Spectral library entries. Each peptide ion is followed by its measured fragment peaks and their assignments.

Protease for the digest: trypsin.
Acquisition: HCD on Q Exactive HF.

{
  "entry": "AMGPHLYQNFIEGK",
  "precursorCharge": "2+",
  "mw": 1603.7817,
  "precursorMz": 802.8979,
  "mz": [120.081, 129.102, 130.086, 147.113, 159.091, 175.089, 186.123, 204.134, 274.128, 302.100, 315.166, 333.176, 446.260, 466.223, 494.221, 506.737, 566.272, 579.307, 580.271, 593.328, 607.301, 624.822, 673.346, 701.860, 707.372, 767.377, 770.363, 794.391, 835.430, 868.397, 898.427, 998.494, 1012.458, 1111.565, 1112.590, 1159.535, 1248.646, 1272.617, 1401.645, 1402.691],
  "i": [3207, 3786, 1166, 2247, 579, 1152, 2624, 9999, 564, 1895, 5581, 7043, 2984, 606, 1835, 1491, 1989, 2248, 2000, 1222, 3918, 1160, 1843, 4213, 800, 1172, 1933, 1065, 975, 1600, 1312, 3842, 3245, 2490, 1420, 4467, 1009, 3445, 2918, 1825],
  "assignment": ["Imm-F", "y1-H2O", "y1-NH3", "y1", "", "a2", "y2-H2O", "y2", "", "", "y3-H2O", "y3", "y4", "a5", "b5", "b9++", "", "a6", "b10++", "y5", "b6", "y10++", "y11++", "y12++", "y6", "y13++", "b7", "p-NH3++", "y7", "", "b8", "y8", "b9", "", "", "b10", "y10", "b11", "", ""]
}
Certainty: 0.99

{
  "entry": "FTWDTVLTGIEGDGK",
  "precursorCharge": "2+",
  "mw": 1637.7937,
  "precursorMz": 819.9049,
  "mz": [101.071, 120.081, 147.113, 159.092, 176.107, 201.123, 204.135, 210.091, 210.117, 221.128, 229.117, 249.124, 258.109, 260.196, 302.115, 357.175, 371.191, 376.183, 385.148, 403.163, 417.194, 486.200, 505.221, 550.228, 625.367, 675.330, 697.384, 732.335, 738.452, 776.383, 889.461, 988.519, 1010.566, 1089.574, 1155.659, 1180.662, 1204.607, 1281.722, 1282.725, 1390.683],
  "i": [1699, 2854, 1288, 8847, 3029, 4165, 2514, 1655, 1126, 4921, 2323, 4375, 1244, 732, 1285, 1772, 828, 2780, 1208, 3005, 1592, 734, 3935, 1155, 713, 5419, 1330, 1672, 744, 6513, 9999, 3408, 2810, 3579, 759, 2141, 4118, 749, 1437, 1866],
  "assignment": ["", "Imm-F", "y1", "Imm-W", "", "int(TV)", "y2", "", "", "a2", "", "b2", "", "", "int(WD)", "int(GIEG)", "", "y4", "int(TWD-H2O)", "int(TWD)", "b3-H2O", "", "y5", "b4", "", "y7", "", "b6-H2O", "", "y8", "y9", "y10", "", "y11", "", "", "y12", "", "", "y13"]
}
Certainty: 0.99

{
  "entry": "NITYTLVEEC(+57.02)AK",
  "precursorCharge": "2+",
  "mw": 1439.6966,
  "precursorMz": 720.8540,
  "mz": [129.103, 134.837, 136.076, 141.102, 155.117, 183.113, 200.139, 208.781, 208.806, 215.139, 228.134, 237.122, 243.133, 265.118, 302.073, 302.112, 311.171, 329.181, 348.155, 360.193, 378.179, 399.218, 440.332, 461.241, 474.234, 507.222, 598.289, 618.253, 636.265, 693.815, 734.419, 735.329, 797.429, 848.419, 949.465, 1112.529, 1161.560, 1172.559, 1213.578, 1215.568],
  "i": [360, 220, 387, 572, 956, 884, 9999, 652, 460, 520, 4135, 871, 376, 605, 290, 191, 2231, 1648, 440, 231, 1146, 199, 219, 415, 537, 1060, 226, 212, 2031, 204, 695, 2276, 2663, 1616, 3337, 2411, 2734, 212, 5927, 438],
  "assignment": ["y1-H2O", "", "Imm-Y", "", "", "", "a2", "", "", "int(IT)", "b2", "int(TY-CO)", "", "int(TY)", "", "", "b3-H2O", "b3", "", "", "y3", "", "", "", "b4-H2O", "y4", "y10-H2O++", "y5-H2O", "y5", "", "", "y6", "", "y7", "y8", "y9", "", "", "y10", ""]
}
Certainty: 0.99

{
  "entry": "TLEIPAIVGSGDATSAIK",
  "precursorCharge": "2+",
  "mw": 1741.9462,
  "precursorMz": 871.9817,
  "mz": [105.091, 105.655, 141.101, 142.961, 157.133, 169.097, 187.144, 195.461, 197.128, 215.116, 215.139, 233.128, 243.134, 282.180, 302.088, 316.185, 326.170, 344.182, 353.258, 381.249, 409.056, 429.272, 439.257, 441.232, 457.267, 590.350, 614.411, 625.354, 643.848, 700.392, 762.398, 849.428, 906.452, 1005.523, 1118.599, 1140.590, 1189.639, 1286.698, 1528.814, 1612.833],
  "i": [156, 156, 199, 275, 170, 870, 2695, 164, 612, 261, 5244, 163, 649, 1595, 1404, 278, 248, 9999, 219, 620, 158, 725, 217, 199, 1468, 348, 154, 632, 1470, 550, 320, 209, 2868, 2392, 707, 615, 334, 9091, 222, 189],
  "assignment": ["", "", "int(PA-CO)", "", "", "int(PA)", "a2", "", "b2-H2O", "", "b2", "", "int(LE)", "int(IPA)", "", "a3", "b3-H2O", "b3", "", "int(PAIV)", "", "a4", "b4-H2O", "", "b4", "y6", "", "b6", "y14++", "y15++", "y8", "y9", "y10", "y11", "y12", "", "y13", "y14", "y16", ""]
}
Certainty: 0.99